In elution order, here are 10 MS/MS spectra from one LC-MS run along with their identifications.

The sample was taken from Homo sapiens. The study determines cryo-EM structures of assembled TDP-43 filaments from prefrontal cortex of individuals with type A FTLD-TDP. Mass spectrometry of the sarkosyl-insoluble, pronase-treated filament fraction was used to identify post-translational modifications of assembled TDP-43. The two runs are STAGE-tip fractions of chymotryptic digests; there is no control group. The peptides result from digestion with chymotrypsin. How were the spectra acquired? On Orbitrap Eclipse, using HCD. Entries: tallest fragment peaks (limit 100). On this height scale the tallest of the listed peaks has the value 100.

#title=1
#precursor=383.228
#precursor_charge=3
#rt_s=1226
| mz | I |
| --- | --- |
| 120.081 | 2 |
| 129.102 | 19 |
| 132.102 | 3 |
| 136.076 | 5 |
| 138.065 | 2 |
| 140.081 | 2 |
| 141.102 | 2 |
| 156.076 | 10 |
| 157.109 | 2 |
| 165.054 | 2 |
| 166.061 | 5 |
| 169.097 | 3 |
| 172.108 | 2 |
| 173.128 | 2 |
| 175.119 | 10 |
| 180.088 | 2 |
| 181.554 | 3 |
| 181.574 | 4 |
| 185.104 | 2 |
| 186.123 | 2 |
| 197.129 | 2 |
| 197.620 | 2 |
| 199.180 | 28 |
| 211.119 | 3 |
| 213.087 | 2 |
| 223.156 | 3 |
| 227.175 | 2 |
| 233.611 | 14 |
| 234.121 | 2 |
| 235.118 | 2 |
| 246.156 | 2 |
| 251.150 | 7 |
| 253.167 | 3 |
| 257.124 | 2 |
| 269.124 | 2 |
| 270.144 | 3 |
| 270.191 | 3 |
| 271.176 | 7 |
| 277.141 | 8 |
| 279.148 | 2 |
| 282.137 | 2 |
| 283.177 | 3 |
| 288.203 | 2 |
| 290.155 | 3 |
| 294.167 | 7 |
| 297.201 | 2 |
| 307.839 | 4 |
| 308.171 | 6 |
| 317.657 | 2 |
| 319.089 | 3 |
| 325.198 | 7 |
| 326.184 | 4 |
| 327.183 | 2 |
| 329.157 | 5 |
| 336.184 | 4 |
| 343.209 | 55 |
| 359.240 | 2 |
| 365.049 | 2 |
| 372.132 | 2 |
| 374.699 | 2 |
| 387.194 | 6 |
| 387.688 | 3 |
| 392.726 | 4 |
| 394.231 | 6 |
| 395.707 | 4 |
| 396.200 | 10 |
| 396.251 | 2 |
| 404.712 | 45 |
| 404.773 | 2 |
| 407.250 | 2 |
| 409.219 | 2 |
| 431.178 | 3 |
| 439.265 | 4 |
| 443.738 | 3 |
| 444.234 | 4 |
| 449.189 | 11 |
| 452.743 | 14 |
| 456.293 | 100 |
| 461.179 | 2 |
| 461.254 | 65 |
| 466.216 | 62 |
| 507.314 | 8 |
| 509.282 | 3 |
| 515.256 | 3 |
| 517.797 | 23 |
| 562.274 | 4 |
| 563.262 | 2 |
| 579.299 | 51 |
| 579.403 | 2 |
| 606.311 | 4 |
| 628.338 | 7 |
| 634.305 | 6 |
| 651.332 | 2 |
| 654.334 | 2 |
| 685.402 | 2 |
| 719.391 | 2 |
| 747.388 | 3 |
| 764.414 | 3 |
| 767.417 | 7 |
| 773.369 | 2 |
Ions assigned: y_1 +R 175.119 | y_2 +A 246.156 | y_3 +P 343.209 | y_3++ 172.108 | y_5 +GD 515.256 | y_6++ +R 336.184 | y_7++ +H 404.712 | y_7+++ 270.144 | y_8++ +I 461.254 | y_8+++ 307.839 | y_9++ +I 517.797 | b_2 +LI 227.175 | y_1-H2O 157.109 | y_3-H2O 325.198 | y_3-NH3 326.184 | y_6-NH3 654.334 | y_7-H2O++ 395.707 | y_7-NH3++ 396.200 | y_8-NH3++ 452.743 | y_9-NH3++ 509.282 | b_7-H2O++ 394.231 | a_2 199.180 | internal RGD 329.157 | internal IHR 407.250 | internal HRGD 466.216
Assignment: LIIHRGDPAR (90%)
Mods: none

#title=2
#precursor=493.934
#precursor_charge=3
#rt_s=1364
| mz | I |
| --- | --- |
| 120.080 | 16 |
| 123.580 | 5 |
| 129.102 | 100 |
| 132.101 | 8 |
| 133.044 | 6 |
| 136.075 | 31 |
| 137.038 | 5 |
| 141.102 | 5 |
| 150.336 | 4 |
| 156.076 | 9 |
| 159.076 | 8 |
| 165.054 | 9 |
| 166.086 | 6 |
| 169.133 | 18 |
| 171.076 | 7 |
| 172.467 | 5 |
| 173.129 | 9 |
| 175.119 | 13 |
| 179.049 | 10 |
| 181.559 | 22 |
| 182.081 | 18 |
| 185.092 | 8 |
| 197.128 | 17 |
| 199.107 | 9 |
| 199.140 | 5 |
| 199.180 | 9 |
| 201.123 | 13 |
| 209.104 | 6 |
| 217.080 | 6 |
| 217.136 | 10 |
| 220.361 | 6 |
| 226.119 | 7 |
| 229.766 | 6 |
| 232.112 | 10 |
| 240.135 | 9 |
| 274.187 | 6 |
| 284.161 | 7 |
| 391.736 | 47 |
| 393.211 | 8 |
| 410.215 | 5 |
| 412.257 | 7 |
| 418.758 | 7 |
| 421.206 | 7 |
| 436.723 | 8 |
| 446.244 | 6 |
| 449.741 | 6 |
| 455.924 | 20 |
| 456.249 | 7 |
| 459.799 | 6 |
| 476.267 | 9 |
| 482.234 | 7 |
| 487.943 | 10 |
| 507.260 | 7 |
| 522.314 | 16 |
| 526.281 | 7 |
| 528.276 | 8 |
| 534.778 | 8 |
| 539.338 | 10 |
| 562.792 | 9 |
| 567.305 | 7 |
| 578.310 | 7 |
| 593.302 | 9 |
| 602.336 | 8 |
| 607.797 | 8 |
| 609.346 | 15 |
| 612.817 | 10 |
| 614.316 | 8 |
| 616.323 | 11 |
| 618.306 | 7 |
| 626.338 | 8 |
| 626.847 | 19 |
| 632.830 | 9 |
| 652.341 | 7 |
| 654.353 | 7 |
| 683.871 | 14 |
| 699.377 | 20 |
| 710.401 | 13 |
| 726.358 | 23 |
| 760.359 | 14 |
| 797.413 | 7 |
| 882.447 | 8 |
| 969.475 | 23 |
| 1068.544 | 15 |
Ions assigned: y_1 +L 132.101 | y_4 +PRH 522.314 | y_5 +S 609.346 | y_6 +T 710.401 | y_8 +GD 882.447 | y_9 +S 969.475 | y_10 +V 1068.544 | y_10++ 534.778 | y_12++ +PV 632.830 | b_4 412.257 | b_11++ 528.276 | b_2-NH3 199.107
Assignment: KSPVVSGDTSPRHL (90%)
Mods: none

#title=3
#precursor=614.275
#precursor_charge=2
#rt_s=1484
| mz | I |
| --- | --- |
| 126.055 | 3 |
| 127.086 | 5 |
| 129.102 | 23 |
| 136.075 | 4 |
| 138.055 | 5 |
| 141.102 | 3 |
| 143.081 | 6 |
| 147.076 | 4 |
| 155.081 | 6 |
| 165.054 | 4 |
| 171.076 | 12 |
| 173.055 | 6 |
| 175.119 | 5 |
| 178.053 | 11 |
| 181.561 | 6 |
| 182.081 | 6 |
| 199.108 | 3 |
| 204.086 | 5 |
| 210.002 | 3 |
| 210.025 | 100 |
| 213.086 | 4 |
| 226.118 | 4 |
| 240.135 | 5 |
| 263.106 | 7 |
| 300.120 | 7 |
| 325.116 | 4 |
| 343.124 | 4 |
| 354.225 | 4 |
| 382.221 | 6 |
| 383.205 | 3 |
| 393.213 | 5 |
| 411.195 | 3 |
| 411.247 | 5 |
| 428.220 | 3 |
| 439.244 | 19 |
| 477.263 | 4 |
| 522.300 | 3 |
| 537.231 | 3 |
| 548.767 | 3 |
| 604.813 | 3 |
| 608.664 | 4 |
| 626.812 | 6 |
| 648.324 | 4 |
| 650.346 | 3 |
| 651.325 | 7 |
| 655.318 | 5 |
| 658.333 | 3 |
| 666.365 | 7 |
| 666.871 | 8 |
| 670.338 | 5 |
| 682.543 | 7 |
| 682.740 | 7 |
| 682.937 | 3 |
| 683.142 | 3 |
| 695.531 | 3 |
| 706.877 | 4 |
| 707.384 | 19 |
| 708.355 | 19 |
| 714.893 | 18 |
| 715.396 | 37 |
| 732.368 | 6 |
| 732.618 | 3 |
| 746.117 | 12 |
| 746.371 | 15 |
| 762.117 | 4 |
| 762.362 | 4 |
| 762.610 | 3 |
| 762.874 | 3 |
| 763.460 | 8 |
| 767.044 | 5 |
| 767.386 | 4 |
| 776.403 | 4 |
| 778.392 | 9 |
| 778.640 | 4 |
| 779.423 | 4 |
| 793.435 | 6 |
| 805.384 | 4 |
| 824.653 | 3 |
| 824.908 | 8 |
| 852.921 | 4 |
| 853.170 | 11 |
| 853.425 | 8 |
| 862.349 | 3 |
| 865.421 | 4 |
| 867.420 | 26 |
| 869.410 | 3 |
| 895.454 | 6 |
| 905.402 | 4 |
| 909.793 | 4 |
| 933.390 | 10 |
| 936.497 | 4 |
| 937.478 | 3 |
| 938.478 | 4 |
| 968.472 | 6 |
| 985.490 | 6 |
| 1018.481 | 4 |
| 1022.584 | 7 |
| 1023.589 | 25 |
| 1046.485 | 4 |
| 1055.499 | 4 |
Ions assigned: y_1 +Y 182.081 | y_4 +RAI 522.300 | y_6 +GQ 707.384 | y_7 +C(+57.02) 867.420 | y_8 +T 968.472 | y_9 +S 1055.499 | b_2 +GD 173.055 | b_8 862.349 | b_9 +A 933.390 | b_10 +I 1046.485 | b_4-H2O 343.124 | a_10 1018.481 | immonium Y 136.075
Assignment: GDSTC(+57.02)GQRAIY (90%)
Mods: carbamidomethylation on C5

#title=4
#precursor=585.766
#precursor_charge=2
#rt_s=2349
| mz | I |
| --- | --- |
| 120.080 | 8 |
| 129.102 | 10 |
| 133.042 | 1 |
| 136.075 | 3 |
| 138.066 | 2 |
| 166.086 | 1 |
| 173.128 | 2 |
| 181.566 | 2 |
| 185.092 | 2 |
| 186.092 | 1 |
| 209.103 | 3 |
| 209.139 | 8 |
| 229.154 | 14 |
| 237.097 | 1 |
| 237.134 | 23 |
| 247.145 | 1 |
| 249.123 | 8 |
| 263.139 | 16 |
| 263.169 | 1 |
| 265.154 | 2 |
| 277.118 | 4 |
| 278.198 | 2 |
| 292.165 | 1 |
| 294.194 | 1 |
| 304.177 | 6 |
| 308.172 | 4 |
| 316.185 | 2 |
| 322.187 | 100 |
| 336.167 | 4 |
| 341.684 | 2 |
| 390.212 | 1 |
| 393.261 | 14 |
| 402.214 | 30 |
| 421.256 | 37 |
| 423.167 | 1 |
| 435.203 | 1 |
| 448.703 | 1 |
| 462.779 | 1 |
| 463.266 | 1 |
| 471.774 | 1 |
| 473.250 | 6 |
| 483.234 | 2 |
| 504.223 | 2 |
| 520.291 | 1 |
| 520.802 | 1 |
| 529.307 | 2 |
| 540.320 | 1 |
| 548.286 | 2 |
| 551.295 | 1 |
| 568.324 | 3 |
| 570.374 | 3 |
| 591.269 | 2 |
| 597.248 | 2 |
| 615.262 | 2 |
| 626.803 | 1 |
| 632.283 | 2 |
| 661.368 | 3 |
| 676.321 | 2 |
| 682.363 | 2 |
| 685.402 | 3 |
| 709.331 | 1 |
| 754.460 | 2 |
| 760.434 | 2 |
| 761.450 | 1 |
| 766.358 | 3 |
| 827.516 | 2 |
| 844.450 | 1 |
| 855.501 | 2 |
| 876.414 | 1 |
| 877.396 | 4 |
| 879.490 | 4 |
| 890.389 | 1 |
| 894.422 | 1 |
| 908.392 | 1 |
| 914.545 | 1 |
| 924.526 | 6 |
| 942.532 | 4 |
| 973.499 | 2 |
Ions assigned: y_1 +F 166.086 | y_2 +P 263.139 | y_3 +C(+57.02) 423.167 | y_6 +KGT 709.331 | y_7 +G 766.358 | y_8 +Q 894.422 | b_2 +FE 277.118 | b_8 908.392 | y_8-NH3 877.396 | b_8-H2O 890.389 | a_2 249.123 | immonium F 120.080 | immonium C(cam) 133.042
Assignment: FEQGKGTC(+57.02)PF (90%)
Mods: carbamidomethylation on C8

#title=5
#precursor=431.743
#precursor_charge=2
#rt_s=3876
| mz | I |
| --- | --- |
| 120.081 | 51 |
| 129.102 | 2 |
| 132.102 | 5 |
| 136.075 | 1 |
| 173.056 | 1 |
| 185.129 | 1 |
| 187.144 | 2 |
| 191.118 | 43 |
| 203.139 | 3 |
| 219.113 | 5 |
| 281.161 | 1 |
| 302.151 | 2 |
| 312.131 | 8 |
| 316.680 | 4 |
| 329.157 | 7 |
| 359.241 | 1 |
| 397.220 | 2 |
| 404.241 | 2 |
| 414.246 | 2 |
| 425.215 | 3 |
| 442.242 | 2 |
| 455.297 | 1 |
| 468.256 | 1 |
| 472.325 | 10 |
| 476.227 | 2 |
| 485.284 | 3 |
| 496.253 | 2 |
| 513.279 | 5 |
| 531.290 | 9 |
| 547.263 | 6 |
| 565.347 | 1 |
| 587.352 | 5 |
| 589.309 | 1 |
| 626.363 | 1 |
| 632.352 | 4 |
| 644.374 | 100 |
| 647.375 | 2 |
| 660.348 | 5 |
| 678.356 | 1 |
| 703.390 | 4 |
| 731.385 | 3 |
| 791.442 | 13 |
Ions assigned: y_1 +L 132.102 | y_2 +A 203.139 | y_4 +RI 472.325 | y_5 +D 587.352 | y_6 +G 644.374 | y_7 +F 791.442 | b_2 +AF 219.113 | b_5 +GDR 547.263 | b_6 +I 660.348 | b_7 +A 731.385 | y_2-H2O 185.129 | y_4-NH3 455.297 | y_6-H2O 626.363 | a_2 191.118 | a_6 632.352 | a_7 703.390 | internal GD 173.056 | internal GDR 329.157 | internal GDRI 442.242 | internal FGDR 476.227 | immonium F 120.081
Assignment: AFGDRIAL (99%)
Mods: none

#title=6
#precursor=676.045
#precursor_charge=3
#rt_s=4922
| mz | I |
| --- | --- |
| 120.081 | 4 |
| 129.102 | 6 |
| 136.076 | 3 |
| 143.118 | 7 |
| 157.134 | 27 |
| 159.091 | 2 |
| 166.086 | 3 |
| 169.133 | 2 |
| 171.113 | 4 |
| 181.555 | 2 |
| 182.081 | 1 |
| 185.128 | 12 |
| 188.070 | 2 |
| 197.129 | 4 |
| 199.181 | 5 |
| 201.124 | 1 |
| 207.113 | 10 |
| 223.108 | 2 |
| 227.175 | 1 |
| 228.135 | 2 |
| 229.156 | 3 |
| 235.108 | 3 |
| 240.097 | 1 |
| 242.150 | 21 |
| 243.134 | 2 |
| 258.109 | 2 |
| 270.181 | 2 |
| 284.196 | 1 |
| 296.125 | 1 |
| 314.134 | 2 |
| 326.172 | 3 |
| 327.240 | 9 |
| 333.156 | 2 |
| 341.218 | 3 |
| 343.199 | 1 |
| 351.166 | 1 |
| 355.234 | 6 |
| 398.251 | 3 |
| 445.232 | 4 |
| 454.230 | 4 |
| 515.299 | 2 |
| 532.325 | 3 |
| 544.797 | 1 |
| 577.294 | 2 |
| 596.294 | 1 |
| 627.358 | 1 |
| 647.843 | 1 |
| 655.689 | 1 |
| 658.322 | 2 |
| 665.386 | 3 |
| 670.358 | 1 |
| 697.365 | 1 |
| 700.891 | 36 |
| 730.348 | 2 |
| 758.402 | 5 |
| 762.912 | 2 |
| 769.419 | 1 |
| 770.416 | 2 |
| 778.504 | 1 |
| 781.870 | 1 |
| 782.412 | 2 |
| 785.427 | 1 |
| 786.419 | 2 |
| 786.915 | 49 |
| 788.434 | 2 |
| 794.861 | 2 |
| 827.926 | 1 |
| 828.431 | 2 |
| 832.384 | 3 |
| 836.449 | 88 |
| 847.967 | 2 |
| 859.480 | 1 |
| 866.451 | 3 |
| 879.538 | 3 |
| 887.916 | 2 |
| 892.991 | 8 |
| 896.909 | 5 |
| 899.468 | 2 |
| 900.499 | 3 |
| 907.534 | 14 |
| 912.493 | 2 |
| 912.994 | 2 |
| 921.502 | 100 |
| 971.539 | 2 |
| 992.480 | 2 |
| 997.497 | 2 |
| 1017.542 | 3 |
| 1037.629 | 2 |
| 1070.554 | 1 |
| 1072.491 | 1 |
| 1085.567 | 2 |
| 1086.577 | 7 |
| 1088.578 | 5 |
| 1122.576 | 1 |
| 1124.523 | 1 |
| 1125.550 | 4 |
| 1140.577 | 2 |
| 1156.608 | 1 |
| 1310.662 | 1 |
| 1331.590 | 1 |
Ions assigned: y_1 +F 166.086 | y_4 +PRL 532.325 | y_6 +QQ 788.434 | y_7 +A 859.480 | y_9 +GT 1017.542 | y_13++ 700.891 | y_14++ +D 758.402 | y_15++ +G 786.915 | y_16++ +V 836.449 | y_17++ +I 892.991 | y_18++ +G 921.502 | b_2 +AI 185.128 | b_3 +G 242.150 | b_4 +I 355.234 | y_4-NH3 515.299 | y_18-H2O++ 912.493 | y_18-NH3++ 912.994 | a_2 157.134 | a_4 327.240 | internal IG-CO 143.118 | internal IG 171.113 | internal AGV 228.135 | internal GIV 270.181 | internal IGI 284.196 | immonium F 120.081
Assignment: AIGIVGDAGVRGTAQQPRLF (99%)
Mods: none

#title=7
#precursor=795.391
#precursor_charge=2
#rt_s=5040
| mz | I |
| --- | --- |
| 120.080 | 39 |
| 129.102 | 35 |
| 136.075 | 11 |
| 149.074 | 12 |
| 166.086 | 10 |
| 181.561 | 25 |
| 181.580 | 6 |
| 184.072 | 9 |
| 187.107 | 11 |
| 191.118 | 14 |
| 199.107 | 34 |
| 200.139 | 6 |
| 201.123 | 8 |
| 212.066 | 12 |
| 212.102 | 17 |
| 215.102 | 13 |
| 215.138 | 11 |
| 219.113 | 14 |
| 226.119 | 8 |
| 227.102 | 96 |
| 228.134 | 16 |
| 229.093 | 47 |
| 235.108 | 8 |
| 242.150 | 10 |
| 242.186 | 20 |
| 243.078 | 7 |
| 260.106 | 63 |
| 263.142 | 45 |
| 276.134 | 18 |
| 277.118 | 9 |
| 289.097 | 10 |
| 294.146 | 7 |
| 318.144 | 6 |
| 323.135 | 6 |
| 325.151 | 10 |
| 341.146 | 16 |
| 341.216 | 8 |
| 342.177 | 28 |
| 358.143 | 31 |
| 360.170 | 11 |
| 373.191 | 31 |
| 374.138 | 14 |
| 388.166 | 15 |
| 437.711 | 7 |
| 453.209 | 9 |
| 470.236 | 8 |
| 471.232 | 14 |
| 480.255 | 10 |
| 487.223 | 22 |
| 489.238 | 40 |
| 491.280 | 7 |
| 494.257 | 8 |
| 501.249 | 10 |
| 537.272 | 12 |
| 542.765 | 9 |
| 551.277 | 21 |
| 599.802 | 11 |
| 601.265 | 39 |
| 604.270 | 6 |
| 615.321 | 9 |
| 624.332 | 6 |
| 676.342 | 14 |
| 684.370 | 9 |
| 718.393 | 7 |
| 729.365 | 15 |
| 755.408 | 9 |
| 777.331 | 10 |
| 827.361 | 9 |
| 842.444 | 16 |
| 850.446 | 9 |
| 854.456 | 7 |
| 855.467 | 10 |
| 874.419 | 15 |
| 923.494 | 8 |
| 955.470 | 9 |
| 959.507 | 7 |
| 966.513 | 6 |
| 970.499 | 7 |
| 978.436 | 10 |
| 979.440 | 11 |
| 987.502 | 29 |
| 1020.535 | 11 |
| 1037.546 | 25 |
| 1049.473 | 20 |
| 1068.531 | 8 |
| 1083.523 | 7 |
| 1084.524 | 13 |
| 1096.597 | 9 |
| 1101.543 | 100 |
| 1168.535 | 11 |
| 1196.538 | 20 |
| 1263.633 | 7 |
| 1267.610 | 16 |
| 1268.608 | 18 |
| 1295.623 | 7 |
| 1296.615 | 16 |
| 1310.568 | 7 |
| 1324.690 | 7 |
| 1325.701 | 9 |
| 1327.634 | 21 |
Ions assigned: y_2 +ML 263.142 | y_4 +PE 489.238 | b_2 +MQ 260.106 | b_3 +L 373.191 | b_7 874.419 | b_7++ 437.711 | b_8 +I 987.502 | b_8++ 494.257 | b_9 +N 1101.543 | b_9++ 551.277 | b_10++ +P 599.802 | b_11 +E 1327.634 | y_4-H2O 471.232 | b_2-NH3 243.078 | b_9-CH4SO 1037.546 | b_9-H2O 1083.523 | b_9-NH3 1084.524 | b_9-NH3++ 542.765 | b_11-CH4SO 1263.633 | a_8 959.507 | internal NPE-H2O 323.135 | internal NPE 341.146 | internal PEM 358.143 | internal PM(+15.99)E 374.138 | internal PM(+15.99)EI 487.223 | internal PM(+15.99)EIN 601.265
Assignment: MQLKPM(+15.99)EINPEML (99%)
Mods: oxidation on M6

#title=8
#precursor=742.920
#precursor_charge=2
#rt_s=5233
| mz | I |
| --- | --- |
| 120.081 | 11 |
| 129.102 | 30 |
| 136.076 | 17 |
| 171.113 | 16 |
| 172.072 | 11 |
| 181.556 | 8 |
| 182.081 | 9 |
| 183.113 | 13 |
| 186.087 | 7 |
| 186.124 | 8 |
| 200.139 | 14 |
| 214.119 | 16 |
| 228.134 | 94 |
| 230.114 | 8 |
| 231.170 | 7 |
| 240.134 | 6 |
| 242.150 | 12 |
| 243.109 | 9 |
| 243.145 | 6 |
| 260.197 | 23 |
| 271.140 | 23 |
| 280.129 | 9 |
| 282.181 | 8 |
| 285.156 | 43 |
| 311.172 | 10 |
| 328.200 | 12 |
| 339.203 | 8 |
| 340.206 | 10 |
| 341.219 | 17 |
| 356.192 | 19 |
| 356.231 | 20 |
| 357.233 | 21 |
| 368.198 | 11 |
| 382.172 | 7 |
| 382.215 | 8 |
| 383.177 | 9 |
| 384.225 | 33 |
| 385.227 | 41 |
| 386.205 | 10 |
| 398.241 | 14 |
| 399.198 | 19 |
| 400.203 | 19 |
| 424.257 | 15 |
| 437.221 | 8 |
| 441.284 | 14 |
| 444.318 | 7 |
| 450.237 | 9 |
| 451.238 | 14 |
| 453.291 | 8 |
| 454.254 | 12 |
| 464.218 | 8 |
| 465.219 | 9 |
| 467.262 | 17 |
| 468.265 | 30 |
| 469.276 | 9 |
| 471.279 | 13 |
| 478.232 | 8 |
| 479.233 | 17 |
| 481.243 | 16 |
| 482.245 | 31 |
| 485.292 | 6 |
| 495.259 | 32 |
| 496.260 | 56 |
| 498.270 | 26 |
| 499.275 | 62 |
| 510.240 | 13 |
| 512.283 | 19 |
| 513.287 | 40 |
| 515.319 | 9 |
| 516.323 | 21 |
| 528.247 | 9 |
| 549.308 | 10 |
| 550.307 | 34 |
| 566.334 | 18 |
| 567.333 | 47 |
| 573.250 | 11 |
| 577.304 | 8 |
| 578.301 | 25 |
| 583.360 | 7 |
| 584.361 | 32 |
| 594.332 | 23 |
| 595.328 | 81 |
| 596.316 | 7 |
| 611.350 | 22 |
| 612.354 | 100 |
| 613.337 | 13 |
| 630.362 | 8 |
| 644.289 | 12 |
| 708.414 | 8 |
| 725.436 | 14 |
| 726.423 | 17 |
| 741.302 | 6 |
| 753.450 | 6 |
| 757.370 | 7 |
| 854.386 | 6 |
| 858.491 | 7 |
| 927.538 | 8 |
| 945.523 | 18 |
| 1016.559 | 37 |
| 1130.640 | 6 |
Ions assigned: y_2 +KL 260.197 | y_4 +AI 444.318 | y_8 858.491 | y_9 +S 945.523 | y_10 +A 1016.559 | b_2 +LG 171.113 | b_3 +A 242.150 | b_4 +N 356.192 | b_5 +I 469.276 | y_12-H2O++ 613.337 | a_4 328.200 | a_5 441.284
Assignment: LGANIASGEEVAIKL (90%)
Mods: none

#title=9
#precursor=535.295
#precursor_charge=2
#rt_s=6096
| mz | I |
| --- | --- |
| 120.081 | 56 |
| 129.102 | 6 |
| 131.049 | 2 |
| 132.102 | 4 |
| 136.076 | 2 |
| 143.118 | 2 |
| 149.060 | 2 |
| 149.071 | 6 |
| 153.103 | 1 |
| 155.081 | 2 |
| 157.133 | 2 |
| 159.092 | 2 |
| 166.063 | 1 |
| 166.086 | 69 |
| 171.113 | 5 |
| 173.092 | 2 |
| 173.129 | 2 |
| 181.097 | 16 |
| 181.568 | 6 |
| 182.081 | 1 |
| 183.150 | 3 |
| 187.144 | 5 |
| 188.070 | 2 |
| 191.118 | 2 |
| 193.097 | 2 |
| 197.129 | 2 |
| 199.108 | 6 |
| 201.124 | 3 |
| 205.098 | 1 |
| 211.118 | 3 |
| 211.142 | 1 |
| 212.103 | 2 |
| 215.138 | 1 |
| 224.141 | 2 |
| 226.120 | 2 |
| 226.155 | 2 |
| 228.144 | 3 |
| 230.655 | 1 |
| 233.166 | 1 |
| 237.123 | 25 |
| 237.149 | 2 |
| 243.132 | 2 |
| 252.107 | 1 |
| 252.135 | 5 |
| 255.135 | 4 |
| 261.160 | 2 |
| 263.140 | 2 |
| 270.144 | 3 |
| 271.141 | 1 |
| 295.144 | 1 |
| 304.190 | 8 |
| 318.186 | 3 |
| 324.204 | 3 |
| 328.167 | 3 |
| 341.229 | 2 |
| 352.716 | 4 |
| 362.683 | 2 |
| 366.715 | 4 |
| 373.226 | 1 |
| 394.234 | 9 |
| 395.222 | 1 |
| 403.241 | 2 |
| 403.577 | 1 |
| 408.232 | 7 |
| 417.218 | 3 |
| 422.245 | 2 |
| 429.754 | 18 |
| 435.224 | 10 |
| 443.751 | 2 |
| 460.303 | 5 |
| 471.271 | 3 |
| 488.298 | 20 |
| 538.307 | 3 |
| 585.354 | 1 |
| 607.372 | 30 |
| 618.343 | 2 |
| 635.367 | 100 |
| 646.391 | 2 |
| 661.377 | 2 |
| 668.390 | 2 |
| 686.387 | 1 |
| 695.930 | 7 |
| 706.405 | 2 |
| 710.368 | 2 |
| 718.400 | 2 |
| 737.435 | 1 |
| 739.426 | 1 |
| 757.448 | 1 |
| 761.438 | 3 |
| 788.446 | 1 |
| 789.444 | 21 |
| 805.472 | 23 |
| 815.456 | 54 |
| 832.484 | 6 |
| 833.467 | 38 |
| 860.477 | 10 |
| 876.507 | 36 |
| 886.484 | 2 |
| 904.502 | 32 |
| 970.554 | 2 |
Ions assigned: y_1 +F 166.086 | y_2 +A 237.123 | y_4 +PT 435.224 | b_2 +AR 228.144 | b_3 +I 341.229 | b_4 +F 488.298 | b_5 +F 635.367 | b_5++ 318.186 | b_6++ +P 366.715 | b_7 +T 833.467 | b_8 +A 904.502 | b_2-NH3 211.118 | b_3-NH3 324.204 | b_4-NH3 471.271 | b_5-NH3 618.343 | b_7-H2O 815.456 | b_7-H2O++ 408.232 | b_8-H2O++ 443.751 | a_4 460.303 | a_5 607.372 | a_7 805.472 | a_8 876.507 | internal TA-H2O 155.081 | internal PT-CO 171.113 | internal TA 173.092 | internal PT-H2O 181.097 | internal PT 199.108 | internal IF-CO 233.166 | internal PTA-H2O 252.135 | internal IF 261.160 | internal PTA 270.144 | internal FF 295.144 | immonium F 120.081
Assignment: ARIFFPTAF (99%)
Mods: none

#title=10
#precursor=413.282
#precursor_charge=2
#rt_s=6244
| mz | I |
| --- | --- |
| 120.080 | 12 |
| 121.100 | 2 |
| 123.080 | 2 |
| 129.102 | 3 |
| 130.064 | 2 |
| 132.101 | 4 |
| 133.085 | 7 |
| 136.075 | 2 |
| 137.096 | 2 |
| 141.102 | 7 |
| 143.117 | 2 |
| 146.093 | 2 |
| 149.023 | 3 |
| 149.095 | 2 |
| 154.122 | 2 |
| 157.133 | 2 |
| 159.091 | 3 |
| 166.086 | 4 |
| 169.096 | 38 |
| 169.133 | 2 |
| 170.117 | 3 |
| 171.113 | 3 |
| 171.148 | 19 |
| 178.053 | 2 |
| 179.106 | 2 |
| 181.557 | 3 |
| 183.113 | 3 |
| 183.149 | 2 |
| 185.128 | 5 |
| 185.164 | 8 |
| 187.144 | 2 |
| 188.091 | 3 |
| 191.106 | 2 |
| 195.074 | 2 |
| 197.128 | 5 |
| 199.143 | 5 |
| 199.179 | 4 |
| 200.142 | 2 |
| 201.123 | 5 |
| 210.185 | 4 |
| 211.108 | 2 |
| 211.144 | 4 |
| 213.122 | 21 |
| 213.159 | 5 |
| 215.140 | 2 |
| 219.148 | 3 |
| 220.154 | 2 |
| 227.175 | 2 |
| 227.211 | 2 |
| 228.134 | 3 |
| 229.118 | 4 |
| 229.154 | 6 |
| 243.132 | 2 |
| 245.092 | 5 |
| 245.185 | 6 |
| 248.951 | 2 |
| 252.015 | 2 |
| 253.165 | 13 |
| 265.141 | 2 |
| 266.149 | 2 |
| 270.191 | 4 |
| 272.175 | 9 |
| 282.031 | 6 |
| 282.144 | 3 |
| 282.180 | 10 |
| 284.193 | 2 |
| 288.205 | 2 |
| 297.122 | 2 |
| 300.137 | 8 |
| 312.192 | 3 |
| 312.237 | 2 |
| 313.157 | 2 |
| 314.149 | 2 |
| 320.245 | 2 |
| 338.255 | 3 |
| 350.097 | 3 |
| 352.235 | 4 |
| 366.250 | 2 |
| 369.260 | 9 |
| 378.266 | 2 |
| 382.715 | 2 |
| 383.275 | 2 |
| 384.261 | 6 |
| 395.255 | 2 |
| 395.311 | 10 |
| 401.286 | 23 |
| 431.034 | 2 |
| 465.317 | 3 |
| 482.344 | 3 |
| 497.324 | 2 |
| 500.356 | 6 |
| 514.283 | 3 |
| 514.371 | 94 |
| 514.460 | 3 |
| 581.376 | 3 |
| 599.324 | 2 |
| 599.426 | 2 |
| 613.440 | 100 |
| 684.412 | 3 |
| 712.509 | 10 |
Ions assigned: y_1 +L 132.101 | y_2 +L 245.185 | y_3 +R 401.286 | y_4 +I 514.371 | y_5 +V 613.440 | y_6 +V 712.509 | b_2 +(+42.01)-AV 213.122 | b_3 +V 312.192 | b_5 +IR 581.376 | y_2-H2O 227.175 | y_3-H2O 383.275 | y_3-NH3 384.261 | a_2 185.128 | a_3 284.193 | internal VV-CO 171.148 | internal VI-CO 185.164 | internal VV 199.143 | internal VI 213.159 | internal IR 270.191 | internal VIR 369.260 | internal VIRL 482.344
Assignment: (+42.01)-AVVIRLL (99%)
Mods: acetylation on the N-terminus